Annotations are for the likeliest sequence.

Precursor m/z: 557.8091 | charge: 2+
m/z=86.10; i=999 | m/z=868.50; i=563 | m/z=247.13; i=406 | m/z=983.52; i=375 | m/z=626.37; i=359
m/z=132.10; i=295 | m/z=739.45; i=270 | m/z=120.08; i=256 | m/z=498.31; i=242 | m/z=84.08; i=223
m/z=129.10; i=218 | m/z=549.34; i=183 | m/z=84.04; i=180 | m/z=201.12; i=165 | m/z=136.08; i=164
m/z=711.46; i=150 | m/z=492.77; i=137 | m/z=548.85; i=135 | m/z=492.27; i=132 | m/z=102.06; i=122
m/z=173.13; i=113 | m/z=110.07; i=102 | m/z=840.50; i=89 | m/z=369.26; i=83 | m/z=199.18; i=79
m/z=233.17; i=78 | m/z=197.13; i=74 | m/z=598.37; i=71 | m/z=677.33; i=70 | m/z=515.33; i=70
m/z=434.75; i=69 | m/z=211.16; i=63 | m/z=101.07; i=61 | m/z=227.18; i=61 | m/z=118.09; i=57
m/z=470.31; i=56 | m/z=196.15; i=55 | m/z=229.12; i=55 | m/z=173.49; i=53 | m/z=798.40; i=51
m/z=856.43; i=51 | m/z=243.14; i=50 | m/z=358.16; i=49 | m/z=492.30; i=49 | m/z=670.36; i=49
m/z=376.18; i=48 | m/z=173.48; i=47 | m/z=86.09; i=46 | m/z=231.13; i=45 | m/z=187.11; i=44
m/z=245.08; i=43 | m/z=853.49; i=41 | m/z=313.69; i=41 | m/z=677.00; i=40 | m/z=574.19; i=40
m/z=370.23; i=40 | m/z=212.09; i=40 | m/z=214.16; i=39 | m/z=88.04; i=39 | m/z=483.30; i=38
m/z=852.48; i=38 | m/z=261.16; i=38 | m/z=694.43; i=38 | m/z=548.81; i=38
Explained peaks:
imm. E-H2O 84.04
imm. L/I 86.10
imm. D 88.04
imm. Q 101.07
imm. E 102.06
y1 132.10
y2-H2O 229.12
LE internal 243.14
ED internal 245.08
y2 247.13
b5(2+) 313.69
y3-H2O 358.16
b3 369.26
b6(2+) 370.23
y3 376.18
b7(2+) 434.75
a4 470.31
b8(2+) 492.27
b8(2+)+i 492.77
b4 498.31
precursor-H2O(2+) 548.81
a5 598.37
b5 626.37
a6 711.46
b6 739.45
a7 840.50
b7 868.50
b8 983.52
Peptide: RVLEQLEDL
How sure: 99%
Chemical formula: C48H83N13O17
Monoisotopic mass: 1113.6030 Da
Precursor mass error: +0.6 ppm
Bonds covered: 6 of 8
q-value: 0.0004
Protein: DNA (cytosine-5)-methyltransferase 1 (DNMT1, P26358)
Neutral mass: 1113.604 Da

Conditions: Material from Homo sapiens was analysed. Experimental condition: run type: fraction series; strain: SK-N-MC expressing HLA-A*02:01; material: cells; health: Ewing sarcoma; treatment: interferon gamma; dose: 100 IU/mL; time: 24 h; extract: HLA class I peptides (bb7.2 immunoprecipitation); fraction: 3. The analysis was done without digesting the sample with a protease. Mass spectrometer: Orbitrap Fusion. Fragmentation method: HCD.